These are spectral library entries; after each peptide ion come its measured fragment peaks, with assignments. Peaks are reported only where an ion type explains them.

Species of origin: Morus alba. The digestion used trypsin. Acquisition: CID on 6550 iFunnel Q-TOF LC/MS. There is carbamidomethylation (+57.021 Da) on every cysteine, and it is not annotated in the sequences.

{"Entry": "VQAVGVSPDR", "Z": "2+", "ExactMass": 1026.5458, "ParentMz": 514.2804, "peakList": [[72.0804, 38, "immonium V"], [171.1126, 3, "internal AV"], [211.1037, 8, "b2-17"], [228.1329, 100, "b2"], [299.1696, 30, "b3"], [327.2034, 4, "internal AVGV"], [356.1907, 8, "y7-18^2"], [370.1706, 5, "y3-17"], [370.2433, 5, "a4"], [381.2091, 18, "b4-17"], [387.1982, 3, "y3"], [398.2392, 23, "b4"], [474.2333, 17, "y4"], [554.3226, 5, "b6"], [573.2916, 10, "y5"], [630.3192, 42, "y6"], [641.3534, 6, "b7"], [729.3808, 38, "y7"], [782.4052, 3, "y8-18"], [800.4243, 93, "y8"]]}
Assignment confidence: 99%

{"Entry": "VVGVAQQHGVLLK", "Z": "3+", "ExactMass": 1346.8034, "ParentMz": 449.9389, "peakList": [[72.0796, 100, "immonium V"], [84.0443, 11, "immonium Q-17"], [84.0813, 6, "immonium K-17"], [86.0940, 29, "immonium L/I"], [147.1102, 7, "y1"], [157.0951, 10, "internal VG"], [171.1482, 91, "a2"], [185.1627, 7, "internal VL-28"], [199.1433, 29, "b2"], [200.1016, 13, "internal AQ"], [213.1581, 11, "internal VL"], [256.1617, 13, "b3"], [416.9152, 10, "y12^3"], [497.2939, 14, "y9^2"], [546.8231, 13, "y10^2"], [575.3423, 77, "y11^2"], [624.8759, 19, "y12^2"], [794.4820, 6, "y7"], [922.5502, 5, "y8"]]}
Assignment confidence: 90%

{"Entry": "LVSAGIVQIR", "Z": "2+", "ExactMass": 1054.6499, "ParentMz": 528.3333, "peakList": [[72.0797, 33, "immonium V"], [86.0958, 55, "immonium L/I"], [158.0927, 3, "y1-17"], [159.0763, 8, "internal SA"], [175.1190, 5, "y1"], [185.1639, 100, "a2"], [213.1586, 55, "b2"], [288.2039, 7, "y2"], [300.1907, 8, "b3"], [329.1808, 4, "internal SAGI"], [343.2270, 5, "y6^2"], [353.2203, 11, "b4-18"], [371.2288, 9, "b4"], [413.2452, 8, "y8-18^2"], [413.7407, 5, "y8-17^2"], [416.2603, 8, "y3"], [428.2537, 8, "b5"], [462.7849, 7, "y9-18^2"], [515.3282, 18, "y4"], [519.3311, 5, "prec-18^2"], [541.3367, 4, "b6"], [628.4156, 7, "y5"], [685.4344, 25, "y6"], [756.4766, 8, "y7"], [843.5029, 94, "y8"]]}
Assignment confidence: 99%

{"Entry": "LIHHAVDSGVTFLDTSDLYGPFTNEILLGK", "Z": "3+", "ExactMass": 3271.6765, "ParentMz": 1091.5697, "peakList": [[86.0945, 73, "immonium L/I"], [120.0789, 19, "immonium F"], [147.1115, 20, "y1"], [204.1333, 100, "y2"], [317.2166, 71, "y3"], [430.2995, 54, "y4"], [565.8060, 16, "b11^2"], [566.3235, 25, "y10^2"], [572.3317, 29, "b5"], [639.3363, 17, "b12^2"], [672.4221, 15, "y6"], [676.3762, 22, "y12^2"], [695.8738, 28, "b13^2"], [753.3907, 30, "b14^2"], [786.4131, 17, "b7"], [803.8985, 15, "b15^2"], [895.9366, 14, "b17-18^2"], [904.9500, 60, "b17^2"], [961.4784, 65, "b18^2"], [1029.5366, 30, "b10"], [1043.0167, 40, "b19^2"], [1062.5048, 15, "b20-18^2"], [1071.5190, 42, "b20^2"], [1085.5730, 16, "prec-18^3"], [1085.8911, 15, "prec-17^3"], [1131.6362, 57, "y10"], [1188.6549, 78, "y11"], [1351.7186, 41, "y12"], [1352.7318, 43, "y12 13C"], [1478.7487, 19, "b27^2"], [1505.7512, 13, "b14"], [1579.8187, 19, "y14"]]}
Assignment confidence: 99%